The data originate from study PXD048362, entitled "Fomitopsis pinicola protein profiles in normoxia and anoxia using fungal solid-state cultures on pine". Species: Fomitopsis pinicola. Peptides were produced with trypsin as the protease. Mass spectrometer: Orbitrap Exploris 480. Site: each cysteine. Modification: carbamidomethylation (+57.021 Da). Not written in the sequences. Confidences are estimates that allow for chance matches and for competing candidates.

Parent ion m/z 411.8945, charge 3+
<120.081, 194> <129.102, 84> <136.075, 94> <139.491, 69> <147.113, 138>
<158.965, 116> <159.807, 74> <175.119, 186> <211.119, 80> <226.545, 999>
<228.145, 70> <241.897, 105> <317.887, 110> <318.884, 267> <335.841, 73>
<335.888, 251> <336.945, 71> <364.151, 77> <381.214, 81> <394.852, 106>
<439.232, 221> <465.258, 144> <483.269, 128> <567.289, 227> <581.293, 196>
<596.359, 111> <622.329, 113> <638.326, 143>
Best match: ARPGTLAQYTR
Chance of being right: 99%
Modifications: none; Monoisotopic mass: 1232.6626 Da; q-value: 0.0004; Protein: NAD-binding protein (FOMPIDRAFT_144313, S8EYB8); Protein positions: 104-114; Neutral mass: 1232.662 Da; Residues whose order the peaks leave open: A1-R2, P3-T5, Y9-T10
Explained peaks: 136.075 imm(Y), 175.119 y1, 211.119 b2-NH3, 228.145 b2, 439.232 y3, 465.258 b5-H2O, 483.269 b5, 567.289 y4, 596.359 b6, 638.326 y5